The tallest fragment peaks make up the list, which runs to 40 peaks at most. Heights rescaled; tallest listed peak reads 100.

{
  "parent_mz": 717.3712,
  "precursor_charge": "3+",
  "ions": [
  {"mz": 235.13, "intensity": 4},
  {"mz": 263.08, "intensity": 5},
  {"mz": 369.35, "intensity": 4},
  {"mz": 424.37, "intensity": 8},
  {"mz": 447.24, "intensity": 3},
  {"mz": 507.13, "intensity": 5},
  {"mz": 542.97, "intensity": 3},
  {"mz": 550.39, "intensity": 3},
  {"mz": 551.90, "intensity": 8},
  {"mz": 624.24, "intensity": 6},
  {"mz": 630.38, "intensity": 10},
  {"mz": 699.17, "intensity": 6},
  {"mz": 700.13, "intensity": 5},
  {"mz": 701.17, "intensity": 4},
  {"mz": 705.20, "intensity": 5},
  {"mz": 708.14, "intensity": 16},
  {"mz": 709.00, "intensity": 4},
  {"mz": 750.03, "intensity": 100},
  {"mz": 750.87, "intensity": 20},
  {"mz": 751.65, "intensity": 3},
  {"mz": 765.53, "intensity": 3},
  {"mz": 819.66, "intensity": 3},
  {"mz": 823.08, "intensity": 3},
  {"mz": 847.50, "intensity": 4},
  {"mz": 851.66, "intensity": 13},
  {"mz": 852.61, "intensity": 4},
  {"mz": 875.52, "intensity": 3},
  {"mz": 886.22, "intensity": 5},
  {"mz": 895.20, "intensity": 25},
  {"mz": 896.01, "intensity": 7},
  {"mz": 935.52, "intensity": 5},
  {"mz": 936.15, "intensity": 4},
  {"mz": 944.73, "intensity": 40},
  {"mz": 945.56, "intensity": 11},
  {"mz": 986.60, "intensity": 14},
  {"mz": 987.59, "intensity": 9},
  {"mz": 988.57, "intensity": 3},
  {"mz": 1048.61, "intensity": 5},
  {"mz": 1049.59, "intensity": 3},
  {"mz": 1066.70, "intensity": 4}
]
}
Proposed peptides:
  YVVSGDDAKLPASPM(+15.99)AIMLR | 0.60
  YVVSGDDAKLPASPMAIM(+15.99)LR | 0.40
Measured neutral mass: 2149.092 Da
Marked peaks (first sequence):
235.13  a2
263.08  b2
424.37  y7²⁺
551.90  y10²⁺
630.38  y18³⁺
708.14  y13²⁺
750.03  y6
750.87  y6 13C
823.08  y15²⁺
847.50  y7
851.66  y16²⁺
895.20  y17²⁺
935.52  b9
944.73  y18²⁺
1048.61  b10
1049.59  b10 13C

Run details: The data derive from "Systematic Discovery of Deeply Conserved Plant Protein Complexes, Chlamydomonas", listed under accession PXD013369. The sample comes from Chlamydomonas reinhardtii. Sample conditions: run type: fraction series; strain: UTEX 2337 (cell wall-less); material: whole cells; extract: nuclear extract (CelLytic PN kit); method: size exclusion fractionation (BioSep-SEC-s4000), Orbitrap Fusion; fraction: 27. Proteins were subjected to digestion with trypsin. Fragments were measured at unit resolution, so match them within 0.5 m/z.